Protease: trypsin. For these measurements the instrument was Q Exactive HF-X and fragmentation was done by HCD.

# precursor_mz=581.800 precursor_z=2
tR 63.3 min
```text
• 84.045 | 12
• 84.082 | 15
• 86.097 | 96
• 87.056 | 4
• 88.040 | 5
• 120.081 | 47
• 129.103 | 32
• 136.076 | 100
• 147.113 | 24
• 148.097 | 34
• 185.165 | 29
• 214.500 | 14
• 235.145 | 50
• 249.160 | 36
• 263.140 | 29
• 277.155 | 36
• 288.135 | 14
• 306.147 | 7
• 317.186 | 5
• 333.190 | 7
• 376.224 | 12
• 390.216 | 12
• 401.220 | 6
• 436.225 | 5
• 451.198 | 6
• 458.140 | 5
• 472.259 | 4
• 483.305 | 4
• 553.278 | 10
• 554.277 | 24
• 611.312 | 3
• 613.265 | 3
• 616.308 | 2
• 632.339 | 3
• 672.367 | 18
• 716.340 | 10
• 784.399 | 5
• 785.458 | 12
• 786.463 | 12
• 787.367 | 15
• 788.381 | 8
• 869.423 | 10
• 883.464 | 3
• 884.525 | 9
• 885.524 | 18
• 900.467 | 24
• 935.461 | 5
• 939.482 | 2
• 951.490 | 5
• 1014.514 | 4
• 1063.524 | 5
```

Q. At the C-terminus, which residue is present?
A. Lysine (K)

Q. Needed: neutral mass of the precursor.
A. The neutral mass is 1161.585 Da, from (m/z − 1.00728) × 2.

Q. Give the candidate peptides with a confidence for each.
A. {"VYLAYYGWK": "99%"}

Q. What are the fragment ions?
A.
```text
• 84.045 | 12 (?)
• 84.082 | 15 (K-NH3 immonium)
• 86.097 | 96 (L/I immonium)
• 87.056 | 4 (?)
• 88.040 | 5 (?)
• 120.081 | 47 (?)
• 129.103 | 32 (y1-H2O)
• 136.076 | 100 (Y immonium)
• 147.113 | 24 (y1)
• 148.097 | 34 (?)
• 185.165 | 29 (?)
• 214.500 | 14 (?)
• 235.145 | 50 (a2)
• 249.160 | 36 (int(YL-CO))
• 263.140 | 29 (b2)
• 277.155 | 36 (int(YL))
• 288.135 | 14 (?)
• 306.147 | 7 (?)
• 317.186 | 5 (?)
• 333.190 | 7 (y2)
• 376.224 | 12 (b3)
• 390.216 | 12 (y3)
• 401.220 | 6 (?)
• 436.225 | 5 (?)
• 451.198 | 6 (?)
• 458.140 | 5 (?)
• 472.259 | 4 (?)
• 483.305 | 4 (?)
• 553.278 | 10 (y4)
• 554.277 | 24 (?)
• 611.312 | 3 (?)
• 613.265 | 3 (?)
• 616.308 | 2 (?)
• 632.339 | 3 (?)
• 672.367 | 18 (?)
• 716.340 | 10 (y5)
• 784.399 | 5 (?)
• 785.458 | 12 (?)
• 786.463 | 12 (?)
• 787.367 | 15 (y6)
• 788.381 | 8 (?)
• 869.423 | 10 (?)
• 883.464 | 3 (?)
• 884.525 | 9 (?)
• 885.524 | 18 (?)
• 900.467 | 24 (y7)
• 935.461 | 5 (?)
• 939.482 | 2 (?)
• 951.490 | 5 (?)
• 1014.514 | 4 (?)
• 1063.524 | 5 (y8)
```

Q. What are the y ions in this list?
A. y1, y2, y3, y4, y5, y6, y7 and y8.

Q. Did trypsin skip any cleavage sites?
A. None were missed.